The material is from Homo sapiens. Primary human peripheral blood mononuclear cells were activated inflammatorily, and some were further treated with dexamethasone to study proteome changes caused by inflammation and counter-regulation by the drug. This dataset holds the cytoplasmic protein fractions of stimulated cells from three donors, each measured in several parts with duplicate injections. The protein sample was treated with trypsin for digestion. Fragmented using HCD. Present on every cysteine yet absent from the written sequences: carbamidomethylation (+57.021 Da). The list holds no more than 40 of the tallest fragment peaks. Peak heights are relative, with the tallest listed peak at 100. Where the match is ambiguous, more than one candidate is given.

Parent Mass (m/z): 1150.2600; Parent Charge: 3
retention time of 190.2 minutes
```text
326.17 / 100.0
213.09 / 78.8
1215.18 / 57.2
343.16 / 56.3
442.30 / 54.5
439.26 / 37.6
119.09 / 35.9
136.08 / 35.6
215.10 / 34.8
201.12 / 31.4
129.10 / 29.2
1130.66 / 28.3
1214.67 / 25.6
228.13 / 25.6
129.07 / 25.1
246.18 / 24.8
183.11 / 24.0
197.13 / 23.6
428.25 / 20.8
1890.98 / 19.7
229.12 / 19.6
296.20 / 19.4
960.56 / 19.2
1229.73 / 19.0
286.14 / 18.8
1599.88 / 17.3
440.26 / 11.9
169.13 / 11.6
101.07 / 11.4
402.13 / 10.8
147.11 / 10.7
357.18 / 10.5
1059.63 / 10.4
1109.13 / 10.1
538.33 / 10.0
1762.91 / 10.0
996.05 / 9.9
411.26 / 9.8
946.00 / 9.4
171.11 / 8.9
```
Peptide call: GAVDIDDNGYPDLIVGAYGANQVAVYRAQPVVK at M+1
Probability correct: 0.80
Lower-ranked matches: GAVDIDDN[Deamidated]GYPDLIVGAYGANQVAVYRAQPVVK - 0.10
Deamidation and a 13C precursor both add about 1 Da.
Protein: Integrin alpha-IIb (ITGA2B, P08514) | Residues: 454-486 | Organism: Homo sapiens | Neutral mass: 3447.758 Da (M+1 peak)
Peaks accounted for, assuming the first:
y(1)	147.11
y(2)	246.18
y(4)	442.30
y(8)	960.56
y(9)	1059.63
y(10)	1130.66
y(11)	1229.73
y(15)	1599.88
y(18)++	946.00
y(23)++	1214.67
b(2)	129.07
b(3)	228.13
b(4)	343.16
y(1)-H2O	129.10
a(2)	101.07
int AVD	286.14
int PVV	296.20
int PDL	326.17
int DDNG	402.13
int PDLIV	538.33
imm Y	136.08
y(23)++ M+1	1215.18